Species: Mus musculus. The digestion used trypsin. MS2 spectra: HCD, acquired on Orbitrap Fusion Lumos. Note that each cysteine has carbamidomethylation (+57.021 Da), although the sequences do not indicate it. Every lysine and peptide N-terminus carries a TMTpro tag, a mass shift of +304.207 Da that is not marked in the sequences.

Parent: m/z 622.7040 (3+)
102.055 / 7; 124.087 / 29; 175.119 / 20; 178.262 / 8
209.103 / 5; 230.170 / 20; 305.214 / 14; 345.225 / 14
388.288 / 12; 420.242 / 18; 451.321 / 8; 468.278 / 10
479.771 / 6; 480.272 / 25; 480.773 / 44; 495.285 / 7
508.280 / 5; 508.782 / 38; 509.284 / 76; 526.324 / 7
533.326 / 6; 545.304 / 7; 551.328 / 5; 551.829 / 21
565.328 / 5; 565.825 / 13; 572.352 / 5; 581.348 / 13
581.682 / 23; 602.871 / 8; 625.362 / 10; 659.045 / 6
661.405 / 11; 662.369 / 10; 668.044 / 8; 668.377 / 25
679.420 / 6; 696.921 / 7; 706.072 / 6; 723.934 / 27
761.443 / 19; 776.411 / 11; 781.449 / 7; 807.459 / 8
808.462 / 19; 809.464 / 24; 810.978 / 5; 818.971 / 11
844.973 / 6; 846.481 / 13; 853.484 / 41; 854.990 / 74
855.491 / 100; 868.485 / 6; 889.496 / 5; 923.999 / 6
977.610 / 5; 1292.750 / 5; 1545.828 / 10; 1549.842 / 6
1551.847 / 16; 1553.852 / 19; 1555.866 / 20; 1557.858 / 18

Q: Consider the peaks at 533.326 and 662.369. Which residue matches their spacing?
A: Observed 129.043, residue mass 129.043, matched to glutamate (E).

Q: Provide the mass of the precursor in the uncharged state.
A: 1865.090 Da, obtained as 3 × (m/z − 1.00728).

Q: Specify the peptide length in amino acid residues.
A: Residues: 11.

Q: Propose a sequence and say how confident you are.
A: DLENLKAEVAR (99%)

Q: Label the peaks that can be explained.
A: 102.055 E immonium | 175.119 y1 | 305.214 cleaved tag | 345.225 y3 | 420.242 b1 | 533.326 b2 | 545.304 y5 | 602.871 y8++ | 661.405 b6++ | 662.369 b3 | 696.921 b7++ | 723.934 y10++ | 761.443 b8++ | 776.411 b4 | 810.978 b9++ | 889.496 b5 | 977.610 y6

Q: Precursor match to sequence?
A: theoretical_mz=622.7029; error=+1.8 ppm.

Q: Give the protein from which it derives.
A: Clustered mitochondria protein homolog (Cluh, Q5SW19), residues 1254 to 1264.